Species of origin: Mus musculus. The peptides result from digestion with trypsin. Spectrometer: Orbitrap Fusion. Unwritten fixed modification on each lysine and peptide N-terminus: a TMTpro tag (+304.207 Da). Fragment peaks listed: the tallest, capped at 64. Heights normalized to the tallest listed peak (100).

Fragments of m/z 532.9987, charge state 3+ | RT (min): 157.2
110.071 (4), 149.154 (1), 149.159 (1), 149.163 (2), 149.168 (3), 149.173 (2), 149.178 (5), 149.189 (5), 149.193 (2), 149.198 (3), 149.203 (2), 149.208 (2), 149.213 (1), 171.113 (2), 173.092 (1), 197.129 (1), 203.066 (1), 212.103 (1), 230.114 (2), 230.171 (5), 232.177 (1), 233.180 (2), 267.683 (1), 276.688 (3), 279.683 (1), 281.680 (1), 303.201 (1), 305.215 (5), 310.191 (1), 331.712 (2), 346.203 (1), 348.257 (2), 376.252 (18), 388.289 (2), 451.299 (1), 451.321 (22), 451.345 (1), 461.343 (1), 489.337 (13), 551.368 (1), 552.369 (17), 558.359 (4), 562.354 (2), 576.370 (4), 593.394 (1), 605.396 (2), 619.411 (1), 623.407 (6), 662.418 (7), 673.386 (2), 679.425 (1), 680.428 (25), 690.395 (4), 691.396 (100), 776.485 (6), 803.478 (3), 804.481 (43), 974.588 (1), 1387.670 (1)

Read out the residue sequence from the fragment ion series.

The precursor has m/z 532.9987 and charge 3+, which gives a neutral mass of 1595.974 Da.

The y series goes from the C-terminus, and its starting value is water plus a proton (19.018):
y1 451.321: +432.303 = K(+304.21)
y2 552.369: +101.048 = T
y3 623.407: +71.038 = A
y4 680.428: +57.021 = G
Delta (MH+ - last y): 916.55 = a stretch that the mass alone does not identify

b series, N-terminal residue first, counted from a proton (1.007):
b1 376.252: +375.245 = A with the terminal +304.21
b2 489.337: +113.085 = L/I
b3 576.370: +87.033 = S
b4 691.396: +115.026 = D
b5 804.481: +113.085 = L/I
b7 974.588: +170.107 = possibly A + V, or G + L/I
From the last b ion up to MH+ less water: 604.38 = a stretch that the mass alone does not identify

Between the cleavages of b 804.481 and y 680.428, by the precursor mass: 113.08 = L/I

The matched sequence, ALSDLIGATK, has a theoretical mass of 1595.974 Da. Telling L from I takes more than these masses.

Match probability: 0.99
Peak assignments: 171.113 internal-IG; 173.092 internal-AT; 203.066 internal-SD; 212.103 internal-GAT-H2O; 230.114 internal-GAT; 267.683 y2-H2O^2; 276.688 y2^2; 303.201 y3-H2O^2; 305.215 whole tag; 331.712 y4-H2O^2; 348.257 a1; 376.252 b1; 451.321 y1; 461.343 a2; 489.337 b2; 552.369 y2; 558.359 b3-H2O; 576.370 b3; 605.396 y3-H2O; 623.407 y3; 662.418 y4-H2O; 673.386 b4-H2O; 680.428 y4; 691.396 b4; 776.485 y5-NH3; 804.481 b5; 974.588 b7